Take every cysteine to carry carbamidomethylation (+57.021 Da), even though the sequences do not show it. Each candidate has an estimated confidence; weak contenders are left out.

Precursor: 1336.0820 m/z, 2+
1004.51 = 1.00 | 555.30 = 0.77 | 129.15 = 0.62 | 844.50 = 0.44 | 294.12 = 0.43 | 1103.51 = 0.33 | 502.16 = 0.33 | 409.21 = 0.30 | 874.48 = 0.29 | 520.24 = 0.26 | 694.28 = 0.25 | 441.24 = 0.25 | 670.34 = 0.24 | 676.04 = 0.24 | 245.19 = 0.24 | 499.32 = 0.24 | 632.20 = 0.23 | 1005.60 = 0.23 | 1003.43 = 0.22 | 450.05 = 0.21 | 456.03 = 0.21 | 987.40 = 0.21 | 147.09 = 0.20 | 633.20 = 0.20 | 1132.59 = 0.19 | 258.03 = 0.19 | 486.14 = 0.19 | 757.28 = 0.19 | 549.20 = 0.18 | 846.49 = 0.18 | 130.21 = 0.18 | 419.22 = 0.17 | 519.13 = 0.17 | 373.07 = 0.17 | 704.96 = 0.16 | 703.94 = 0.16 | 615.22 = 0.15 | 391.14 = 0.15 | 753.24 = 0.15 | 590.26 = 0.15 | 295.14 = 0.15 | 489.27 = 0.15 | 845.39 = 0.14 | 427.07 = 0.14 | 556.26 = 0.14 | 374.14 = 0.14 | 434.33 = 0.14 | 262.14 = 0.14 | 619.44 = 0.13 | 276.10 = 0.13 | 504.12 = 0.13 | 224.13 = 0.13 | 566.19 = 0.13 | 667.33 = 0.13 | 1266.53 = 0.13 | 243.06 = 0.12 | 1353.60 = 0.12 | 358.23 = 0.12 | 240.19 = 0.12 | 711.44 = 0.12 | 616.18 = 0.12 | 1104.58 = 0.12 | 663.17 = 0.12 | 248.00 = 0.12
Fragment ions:
147.09	y1+
294.12	y2+
441.24	y3+
555.30	y4+
670.34	y5+
757.28	y6+
844.50	y7+
1004.51	y8+
1103.51	y9+
1266.53	y10+
1353.60	y11+
632.20	b6+
874.48	b8+
1003.43	b9+
1132.59	b10+
129.15	y1-H2O+
276.10	y2-H2O+
987.40	y8-NH3+
224.13	b2-H2O+
499.32	b5-H2O+
615.22	b6-NH3+
358.23	a4+
489.27	a5+
846.49	a8+
556.26	y4+ iso1
845.39	y7+ iso1
1005.60	y8+ iso1
Rank 1: KIGSMDELEEGESYVCSSDNFFK
P(correct): 0.99
Competing matches: -
PTMs: only the fixed ones
Chemical formula: C114H171N27O43S2
Calculated mass: 2670.1465 Da
Protein match: Neuronal migration protein doublecortin (Dcx, Q9ESI7)
Stretches of unproven order: K1-D6, E7-L8, G11-E12

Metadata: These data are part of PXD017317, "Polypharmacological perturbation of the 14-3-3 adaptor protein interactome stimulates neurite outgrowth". Species sampled: Rattus norvegicus. Sample details: material: cortical neuron lysate; time: 7 days in vitro; extract: GST-14-3-3 epsilon pull-down. Proteins were subjected to digestion with trypsin. Measurements were performed with Orbitrap Fusion as the instrument. Fragment m/z values are accurate only to about 0.5.